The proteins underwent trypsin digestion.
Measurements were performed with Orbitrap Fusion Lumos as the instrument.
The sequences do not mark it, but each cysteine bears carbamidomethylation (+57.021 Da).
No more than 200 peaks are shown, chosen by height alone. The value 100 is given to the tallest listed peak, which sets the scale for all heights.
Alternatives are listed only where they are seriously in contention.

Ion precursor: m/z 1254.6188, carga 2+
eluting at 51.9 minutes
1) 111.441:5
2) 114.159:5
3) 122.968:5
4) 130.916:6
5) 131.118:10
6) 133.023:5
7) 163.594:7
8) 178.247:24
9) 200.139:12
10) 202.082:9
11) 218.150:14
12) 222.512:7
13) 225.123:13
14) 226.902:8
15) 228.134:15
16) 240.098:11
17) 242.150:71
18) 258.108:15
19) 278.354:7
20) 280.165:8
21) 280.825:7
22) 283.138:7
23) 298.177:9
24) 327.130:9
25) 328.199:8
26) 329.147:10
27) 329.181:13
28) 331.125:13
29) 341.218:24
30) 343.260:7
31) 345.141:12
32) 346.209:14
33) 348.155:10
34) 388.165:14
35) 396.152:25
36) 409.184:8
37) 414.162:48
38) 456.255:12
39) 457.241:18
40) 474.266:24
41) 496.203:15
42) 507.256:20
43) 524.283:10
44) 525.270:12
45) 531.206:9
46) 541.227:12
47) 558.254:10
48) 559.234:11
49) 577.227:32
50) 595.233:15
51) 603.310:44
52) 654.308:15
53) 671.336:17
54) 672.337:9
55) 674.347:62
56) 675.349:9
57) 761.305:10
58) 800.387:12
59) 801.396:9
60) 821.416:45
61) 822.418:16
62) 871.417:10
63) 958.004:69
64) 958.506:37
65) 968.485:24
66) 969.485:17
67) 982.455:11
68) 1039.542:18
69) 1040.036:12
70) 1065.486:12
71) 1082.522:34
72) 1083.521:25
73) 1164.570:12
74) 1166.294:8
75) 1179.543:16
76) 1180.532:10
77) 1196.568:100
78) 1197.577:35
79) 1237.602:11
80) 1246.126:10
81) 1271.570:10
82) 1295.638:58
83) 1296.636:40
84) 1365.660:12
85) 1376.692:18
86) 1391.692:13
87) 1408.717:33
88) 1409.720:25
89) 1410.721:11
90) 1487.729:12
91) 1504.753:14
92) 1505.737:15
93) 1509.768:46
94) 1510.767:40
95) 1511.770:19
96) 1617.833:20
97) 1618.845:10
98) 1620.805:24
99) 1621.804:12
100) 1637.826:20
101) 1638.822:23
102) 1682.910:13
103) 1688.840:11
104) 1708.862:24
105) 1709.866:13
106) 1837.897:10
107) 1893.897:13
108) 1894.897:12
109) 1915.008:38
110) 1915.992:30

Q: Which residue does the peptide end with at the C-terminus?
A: That is lysine (K).

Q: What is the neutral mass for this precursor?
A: The value is 2507.223 Da, the product of (m/z − 1.00728) and 2.

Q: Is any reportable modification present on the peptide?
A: No, none.

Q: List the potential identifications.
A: LQVSNEEAQTLVNNFFAEQQAK (prob. 99%)

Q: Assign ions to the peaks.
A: 200.139 y2-H2O | 202.082 int. SN | 218.150 y2 | 225.123 b2-NH3 | 228.134 int. QV | 240.098 int. EQ-H2O | 242.150 b2 | 258.108 int. EQ | 328.199 y3-H2O | 329.147 int. EAQ | 329.181 y3-NH3 | 331.125 int. SNE | 341.218 b3 | 346.209 y3 | 348.155 int. FAE | 409.184 int. NFF | 456.255 y4-H2O | 457.241 y4-NH3 | 474.266 y4 | 524.283 b5-H2O | 525.270 b5-NH3 | 603.310 y5 | 654.308 b6-NH3 | 671.336 b6 | 672.337 b6 isotope | 674.347 y6 | 675.349 y6 isotope | 821.416 y7 | 822.418 y7 isotope | 871.417 b8 | 968.485 y8 | 969.485 y8 isotope | 982.455 b9-NH3 | 1082.522 y9 | 1083.521 y9 isotope | 1179.543 y10-NH3 | 1196.568 y10 | 1197.577 y10 isotope | 1295.638 y11 | 1296.636 y11 isotope | 1391.692 y12-NH3 | 1408.717 y12 | 1409.720 y12 isotope | 1410.721 y12 2nd isotope | 1509.768 y13 | 1510.767 y13 isotope | 1511.770 y13 2nd isotope | 1620.805 y14-NH3 | 1621.804 y14-NH3 isotope | 1637.826 y14 | 1638.822 y14 isotope | 1708.862 y15 | 1709.866 y15 isotope | 1837.897 y16